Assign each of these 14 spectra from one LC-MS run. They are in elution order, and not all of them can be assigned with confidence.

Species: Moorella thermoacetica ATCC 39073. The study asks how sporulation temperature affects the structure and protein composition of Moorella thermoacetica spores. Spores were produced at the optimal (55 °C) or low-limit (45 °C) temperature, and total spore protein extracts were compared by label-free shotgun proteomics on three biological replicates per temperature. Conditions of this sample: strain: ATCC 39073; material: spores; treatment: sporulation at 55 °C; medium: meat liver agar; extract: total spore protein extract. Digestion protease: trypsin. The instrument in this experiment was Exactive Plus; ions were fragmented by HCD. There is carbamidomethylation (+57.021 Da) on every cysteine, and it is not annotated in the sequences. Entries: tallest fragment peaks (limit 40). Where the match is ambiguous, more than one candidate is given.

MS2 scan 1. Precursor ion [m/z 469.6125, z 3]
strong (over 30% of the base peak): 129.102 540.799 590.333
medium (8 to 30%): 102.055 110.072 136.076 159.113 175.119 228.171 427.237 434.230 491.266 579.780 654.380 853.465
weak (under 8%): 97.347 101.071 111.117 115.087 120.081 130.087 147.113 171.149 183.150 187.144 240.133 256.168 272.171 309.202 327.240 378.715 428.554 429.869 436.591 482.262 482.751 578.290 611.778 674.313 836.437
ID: VKVVQPQAERPR, very high
Modified residues: none | Precursor error: +0.2 ppm | Order not fixed by the main ion series: P6-R10
Ions assigned:
mz,ion
101.07,immonium Q
102.06,immonium E
175.12,y_1
228.17,b_2
272.17,y_2
327.24,b_3
427.24,y_7(2+)
436.59,y_11(3+)
482.26,y_8-18(2+)
482.75,y_8-17(2+)
491.27,y_8(2+)
540.80,y_9(2+)
590.33,y_10(2+)
654.38,y_11(2+)
836.44,y_7-17
853.47,y_7

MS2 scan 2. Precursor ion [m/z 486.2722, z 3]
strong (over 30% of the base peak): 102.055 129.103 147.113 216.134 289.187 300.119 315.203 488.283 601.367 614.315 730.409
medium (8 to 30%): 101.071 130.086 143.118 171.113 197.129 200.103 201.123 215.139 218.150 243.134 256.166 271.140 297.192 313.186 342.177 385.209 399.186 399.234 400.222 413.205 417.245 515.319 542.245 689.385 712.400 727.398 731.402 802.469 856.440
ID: SKVPSDIEIAQAAK, very high
Modified residues: none | Precursor error: +1.0 ppm | Order not fixed by the main ion series: S1-K2, P4-D6
Ions assigned:
mz,ion
101.07,immonium Q
102.06,immonium E
129.10,y_1-18
130.09,y_1-17
147.11,y_1
197.13,internal VP
200.10,internal AQ
201.12,y_2-17
215.14,internal IE-28
216.13,b_2
218.15,y_2
243.13,internal IE
271.14,internal AQA
289.19,y_3
297.19,b_3-18
300.12,internal PSD
313.19,internal IAQ
315.20,b_3
342.18,internal AQAA
399.19,internal VPSD
399.23,y_4-18
400.22,y_4-17
413.21,internal PSDI
417.25,y_4
488.28,y_5
542.25,internal PSDIE
601.37,y_6
614.32,b_6
712.40,y_7-18
727.40,b_7
730.41,y_7
856.44,b_8

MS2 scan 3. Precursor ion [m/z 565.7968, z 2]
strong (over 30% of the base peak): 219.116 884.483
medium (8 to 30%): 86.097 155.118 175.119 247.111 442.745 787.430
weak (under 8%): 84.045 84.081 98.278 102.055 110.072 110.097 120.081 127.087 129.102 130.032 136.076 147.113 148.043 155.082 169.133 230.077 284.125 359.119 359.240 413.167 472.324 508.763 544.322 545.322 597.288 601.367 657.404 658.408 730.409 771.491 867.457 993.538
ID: M[Oxidation]VPGEEIAIR, very high
Modified residues: oxidation on M1 | Precursor error: -1.0 ppm | Order not fixed by the main ion series: M1-V2, A8-I9
Ions assigned:
mz,ion
84.05,immonium E-18
86.10,immonium L/I
102.06,immonium E
127.09,internal PG-28
155.08,internal PG
175.12,y_1
219.12,a_2
247.11,b_2
284.13,internal PGE
359.24,y_3
413.17,internal PGEE
442.75,y_8(2+)
472.32,y_4
597.29,internal PGEEIA
601.37,y_5
730.41,y_6
787.43,y_7
867.46,y_8-17
884.48,y_8

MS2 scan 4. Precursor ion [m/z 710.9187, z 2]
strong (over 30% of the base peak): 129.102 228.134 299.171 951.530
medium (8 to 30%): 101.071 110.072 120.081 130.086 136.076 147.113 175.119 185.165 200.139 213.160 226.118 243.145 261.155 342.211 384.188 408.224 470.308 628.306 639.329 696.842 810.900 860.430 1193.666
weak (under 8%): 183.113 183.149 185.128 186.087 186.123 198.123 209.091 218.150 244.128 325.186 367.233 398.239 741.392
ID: KVNKPLLGYFNK, very high
Modified residues: none | Precursor error: -0.7 ppm | Order not fixed by the main ion series: K1-V2, P5-L6, G8-Y9
Ions assigned:
mz,ion
120.08,immonium F
129.10,y_1-18
130.09,y_1-17
136.08,immonium Y
147.11,y_1
243.15,y_2-18
244.13,y_2-17
261.16,y_2
325.19,b_3-17
342.21,b_3
408.22,y_3
470.31,b_4
628.31,y_5
741.39,y_6
951.53,y_8
1193.67,y_10

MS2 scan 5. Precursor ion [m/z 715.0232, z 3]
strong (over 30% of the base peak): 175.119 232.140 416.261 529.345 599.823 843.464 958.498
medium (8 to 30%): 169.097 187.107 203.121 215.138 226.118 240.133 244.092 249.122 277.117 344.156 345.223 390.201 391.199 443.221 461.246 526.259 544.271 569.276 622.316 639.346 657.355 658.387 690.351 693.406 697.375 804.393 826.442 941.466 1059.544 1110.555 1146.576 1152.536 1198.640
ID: VSAGQTIADGPSTDQGELALGR, very high
Modified residues: none | Precursor error: -3.5 ppm | Order not fixed by the main ion series: V1-S2, A3-Q5, A8-G10, Q15-G16
Ions assigned:
mz,ion
169.10,b_2-18
175.12,y_1
187.11,b_2
215.14,internal TI
232.14,y_2
240.13,b_3-18
244.09,internal DQ
344.16,internal SAGQ
345.22,y_3
416.26,y_4
443.22,b_5
526.26,b_6-18
529.35,y_5
544.27,b_6
622.32,y_12(2+)
639.35,b_7-18
657.36,b_7
658.39,y_6
826.44,y_8-17
843.46,y_8
941.47,y_9-17
958.50,y_9
1059.54,y_10
1146.58,y_11

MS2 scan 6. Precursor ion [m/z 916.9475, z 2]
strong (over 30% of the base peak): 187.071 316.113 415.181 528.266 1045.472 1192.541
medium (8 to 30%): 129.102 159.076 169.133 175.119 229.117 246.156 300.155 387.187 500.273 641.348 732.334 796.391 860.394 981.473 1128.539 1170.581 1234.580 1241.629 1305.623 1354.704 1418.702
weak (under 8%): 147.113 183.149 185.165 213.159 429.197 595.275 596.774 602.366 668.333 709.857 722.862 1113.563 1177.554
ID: LMSGPLGGDQQM[Oxidation]GSLVAR, high
Modified residues: oxidation on M12 | Precursor error: -6.3 ppm | Order not fixed by the main ion series: L1-G4, P5-L6, G8-M12, G13-V16
Ions assigned:
mz,ion
175.12,y_1
246.16,y_2
602.37,y_6
722.86,y_14(2+)
1113.56,y_11-64
1170.58,y_12-64
1177.55,y_11
1234.58,y_12

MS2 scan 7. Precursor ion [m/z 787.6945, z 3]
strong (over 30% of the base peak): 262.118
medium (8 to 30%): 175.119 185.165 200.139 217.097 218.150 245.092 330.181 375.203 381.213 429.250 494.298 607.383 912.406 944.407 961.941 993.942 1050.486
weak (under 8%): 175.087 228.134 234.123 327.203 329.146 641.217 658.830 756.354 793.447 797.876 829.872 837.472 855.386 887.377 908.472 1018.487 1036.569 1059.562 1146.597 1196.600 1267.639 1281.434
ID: FNIVNDM[Oxidation]DEACKDADIIYAK, very high
Modified residues: oxidation on M7 | Precursor error: -2.0 ppm | Order not fixed by the main ion series: F1-N2, N5-D6, D8-E9, A14-D15, A19-K20
Ions assigned:
mz,ion
200.14,y_2-18
218.15,y_2
228.13,internal NI
234.12,a_2
245.09,b_2-17
262.12,b_2
327.20,internal NIV
329.15,internal VND
375.20,b_3
381.21,y_3
494.30,y_4
607.38,y_5
756.35,y_13(2+)
793.45,y_7
797.88,y_14-64(2+)
829.87,y_14(2+)
908.47,y_8
912.41,y_16-64(2+)
944.41,y_16(2+)
961.94,y_17-64(2+)
993.94,y_17(2+)
1018.49,y_18-64(2+)
1036.57,y_9
1050.49,y_18(2+)
1196.60,y_10
1267.64,y_11

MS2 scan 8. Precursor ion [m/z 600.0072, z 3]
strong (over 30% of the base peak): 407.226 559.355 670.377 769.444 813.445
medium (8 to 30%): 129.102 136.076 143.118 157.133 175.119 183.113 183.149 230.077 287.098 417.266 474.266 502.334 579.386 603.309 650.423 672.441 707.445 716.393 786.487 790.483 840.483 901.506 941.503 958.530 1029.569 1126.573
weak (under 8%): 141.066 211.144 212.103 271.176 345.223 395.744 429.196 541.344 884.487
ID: KILDEAVAGDNIGTLLR, very high
Modified residues: none | Precursor error: +0.1 ppm | Order not fixed by the main ion series: K1-A6, T14-L16
Ions assigned:
mz,ion
175.12,y_1
230.08,internal DN
271.18,y_2-17
287.10,internal GDN
429.20,internal LDEA
502.33,y_4
541.34,y_5-18
559.36,y_5
670.38,b_6
672.44,y_6
769.44,b_7
786.49,y_7
840.48,b_8
884.49,y_8-17
901.51,y_8
941.50,y_9-17
958.53,y_9
1029.57,y_10
1126.57,b_11

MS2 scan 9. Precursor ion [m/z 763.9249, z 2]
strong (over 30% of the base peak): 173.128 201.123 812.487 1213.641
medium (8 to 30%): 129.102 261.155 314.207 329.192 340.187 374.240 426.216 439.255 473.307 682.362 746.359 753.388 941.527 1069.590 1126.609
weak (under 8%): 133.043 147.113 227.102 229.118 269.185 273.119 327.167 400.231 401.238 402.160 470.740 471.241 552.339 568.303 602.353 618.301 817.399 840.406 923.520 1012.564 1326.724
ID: SLLSGGAEPLEVINK, very high
Modified residues: none | Precursor error: +0.0 ppm | Order not fixed by the main ion series: S1-L2, P9-L10
Ions assigned:
mz,ion
129.10,y_1-18
147.11,y_1
173.13,a_2
201.12,b_2
227.10,internal EP
229.12,internal EV
261.16,y_2
273.12,internal SGGA
314.21,b_3
340.19,internal EPL
374.24,y_3
401.24,b_4
439.26,internal PLEV
473.31,y_4
552.34,internal PLEVI
568.30,b_7-18
602.35,y_5
812.49,y_7
923.52,y_8-18
941.53,y_8
1012.56,y_9
1069.59,y_10
1126.61,y_11
1213.64,y_12
1326.72,y_13

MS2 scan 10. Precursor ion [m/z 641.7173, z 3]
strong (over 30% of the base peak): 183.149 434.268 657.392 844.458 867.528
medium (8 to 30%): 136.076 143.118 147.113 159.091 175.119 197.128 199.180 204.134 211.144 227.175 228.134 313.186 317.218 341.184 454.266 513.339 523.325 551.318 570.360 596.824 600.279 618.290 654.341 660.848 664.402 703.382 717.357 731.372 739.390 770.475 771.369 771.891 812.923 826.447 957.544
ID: ILIKDCTIVPISGPVIGK, very high
Modified residues: only the fixed ones | Precursor error: +1.4 ppm | Protein match: 5-methylthioadenosine/S-adenosylhomocysteine deaminase (mtaD, Q2RJW1) | Position in protein: 4-21 | Taxon: Moorella thermoacetica | Order not fixed by the main ion series: I3-T7, P14-V15
Ions assigned:
mz,ion
147.11,y_1
183.15,internal PI-28
197.13,internal VP
199.18,a_2
204.13,y_2
211.14,internal PI
227.18,b_2
317.22,y_3
341.18,internal SGPV
434.27,y_9(2+)
513.34,y_5
551.32,internal PISGPV
570.36,y_6
657.39,y_7
770.48,y_8
826.45,b_7-18
844.46,b_7
867.53,y_9
957.54,b_8

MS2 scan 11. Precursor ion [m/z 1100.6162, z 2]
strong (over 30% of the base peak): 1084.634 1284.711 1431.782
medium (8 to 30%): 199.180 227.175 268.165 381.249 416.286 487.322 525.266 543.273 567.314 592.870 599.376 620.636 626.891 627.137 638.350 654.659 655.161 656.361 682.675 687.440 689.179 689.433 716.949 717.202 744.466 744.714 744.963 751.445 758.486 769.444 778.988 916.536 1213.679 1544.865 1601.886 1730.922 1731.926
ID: LLATAEGIFAEPASAASLAGVLK, low; or LLATAEGIFAEPASAASLAGVIK, low
Ions assigned (first sequence):
mz,ion
199.18,a_2
227.18,b_2
381.25,b_4-18
416.29,y_4
487.32,y_5
638.35,b_7-18
656.36,b_7
687.44,y_7
769.44,b_8
916.54,y_10
1084.63,y_12
1213.68,y_13
1284.71,y_14
1431.78,y_15
1544.87,y_16
1601.89,y_17
1730.92,y_18
1731.93,y_18 isotope

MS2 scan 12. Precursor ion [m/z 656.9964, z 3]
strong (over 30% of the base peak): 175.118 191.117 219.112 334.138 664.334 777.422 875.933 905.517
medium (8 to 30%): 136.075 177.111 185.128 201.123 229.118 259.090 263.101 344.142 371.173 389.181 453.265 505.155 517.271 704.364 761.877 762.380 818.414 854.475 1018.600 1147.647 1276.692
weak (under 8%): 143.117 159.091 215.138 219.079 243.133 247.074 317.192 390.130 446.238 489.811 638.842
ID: AFDLDMEEIKLFAEAAR, very high
Modified residues: none | Precursor error: +0.6 ppm | Order not fixed by the main ion series: A1-F2
Ions assigned:
mz,ion
175.12,y_1
191.12,a_2
201.12,internal DL-28
215.14,internal EI-28
219.08,internal DM-28
219.11,b_2
229.12,internal DL
243.13,internal EI
247.07,internal DM
259.09,internal EE
263.10,internal FD
317.19,y_3
334.14,b_3
344.14,internal DLD
390.13,internal MEE
446.24,y_4
453.27,y_8(2+)
505.16,internal DMEE
517.27,y_5
638.84,y_11(2+)
664.33,y_6
704.36,y_12(2+)
761.88,y_13(2+)
762.38,b_13(2+)
777.42,y_7
818.41,y_14(2+)
875.93,y_15(2+)
905.52,y_8
1018.60,y_9
1147.65,y_10
1276.69,y_11

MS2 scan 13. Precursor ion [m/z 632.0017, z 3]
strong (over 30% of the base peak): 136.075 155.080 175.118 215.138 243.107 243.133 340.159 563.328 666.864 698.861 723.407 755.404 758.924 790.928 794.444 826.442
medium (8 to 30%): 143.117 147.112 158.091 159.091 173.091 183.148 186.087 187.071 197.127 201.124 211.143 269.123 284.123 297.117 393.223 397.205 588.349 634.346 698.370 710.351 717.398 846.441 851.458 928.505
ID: AGNAALEEVIM[Oxidation]ALYTRR, high
Modified residues: oxidation on M11 | Precursor error: +2.9 ppm | Order not fixed by the main ion series: A1-N3, E8-R16
Ions assigned:
mz,ion
136.08,immonium Y
158.09,y_1-17
175.12,y_1
243.11,b_3
297.12,b_4-17
634.35,y_10(2+)
666.86,y_11-64(2+)
698.86,y_11(2+)
723.41,y_12-64(2+)
755.40,y_12(2+)
758.92,y_13-64(2+)
790.93,y_13(2+)
794.44,y_14-64(2+)
826.44,y_14(2+)

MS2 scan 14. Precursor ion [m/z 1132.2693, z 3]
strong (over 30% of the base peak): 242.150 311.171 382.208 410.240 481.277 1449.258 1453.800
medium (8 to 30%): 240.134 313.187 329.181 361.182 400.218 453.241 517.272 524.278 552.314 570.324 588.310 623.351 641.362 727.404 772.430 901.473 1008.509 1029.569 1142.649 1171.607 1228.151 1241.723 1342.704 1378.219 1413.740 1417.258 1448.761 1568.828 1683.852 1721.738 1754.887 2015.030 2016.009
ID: AAVASVAAATQLNLVLM[Oxidation]ADDPDVLKEALAGVADR, very high
Modified residues: oxidation on M17 | Precursor error: +1.4 ppm | Protein match: Corrinoid/iron-sulfur protein large subunit (acsC, Q07340) | Position in protein: 145-178 | Taxon: Moorella thermoacetica | Order not fixed by the main ion series: A1-V3, A9-M17, P21-D22, A27-L28, G30-V31, A32-R34
Ions assigned:
mz,ion
242.15,b_3
311.17,internal KEA-18
313.19,b_4
329.18,internal KEA
361.18,y_3
382.21,b_5-18
400.22,b_5
481.28,b_6-18
517.27,y_5
552.31,b_7-18
570.32,b_7
588.31,y_6
623.35,b_8-18
641.36,b_8
727.40,y_14(2+)
772.43,y_8
901.47,y_9
1029.57,y_10
1142.65,y_11
1241.72,y_12
1448.76,y_28(2+)
1449.26,y_28(2+) isotope
1453.80,y_14
1568.83,y_15
1683.85,y_16
1754.89,y_17